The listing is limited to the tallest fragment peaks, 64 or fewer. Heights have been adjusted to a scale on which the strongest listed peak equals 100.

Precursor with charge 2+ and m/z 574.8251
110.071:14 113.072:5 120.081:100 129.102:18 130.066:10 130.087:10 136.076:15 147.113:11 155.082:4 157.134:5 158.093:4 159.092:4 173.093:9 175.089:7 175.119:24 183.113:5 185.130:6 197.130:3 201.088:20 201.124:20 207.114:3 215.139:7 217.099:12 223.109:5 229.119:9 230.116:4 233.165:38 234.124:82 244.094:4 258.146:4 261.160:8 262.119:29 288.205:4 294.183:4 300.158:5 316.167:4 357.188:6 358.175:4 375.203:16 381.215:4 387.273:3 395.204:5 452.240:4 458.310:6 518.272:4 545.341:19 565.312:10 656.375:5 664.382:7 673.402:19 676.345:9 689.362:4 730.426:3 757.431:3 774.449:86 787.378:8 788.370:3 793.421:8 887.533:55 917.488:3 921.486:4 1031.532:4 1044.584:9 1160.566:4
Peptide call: NFITQSAVIR
Certainty: 99%
Mods: none
Formula: C51H85N15O15
Cleavages seen: 8 of 9
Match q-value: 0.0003
Neutral mass: 1147.636 Da
Order taken from the database: N1-F2
Peak assignments: 120.081 [imm(F)]; 158.093 [y1-NH3]; 175.119 [y1]; 197.130 [IT-H2O internal]; 215.139 [IT internal]; 230.116 [TQ internal]; 234.124 [a2]; 258.146 [SAV internal]; 262.119 [b2]; 288.205 [y2]; 358.175 [b3-NH3]; 375.203 [b3]; 387.273 [y3]; 458.310 [y4]; 545.341 [y5]; 656.375 [y6-NH3]; 673.402 [y6]; 774.449 [y7]; 887.533 [y8]
Another precursor seems to contribute: FIAEVENLQGTHSFK, charge 3, m/z 573.96; its peaks: 147.113 [y1]; 261.160 [b2]; 294.183 [y2]; 381.215 [y3]; 518.272 [y4]; 676.345 [y6]; 917.488 [y8]; 1031.532 [y9]; 1160.566 [y10]

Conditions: Protein cleavage by trypsin. Peptides were fragmented with HCD.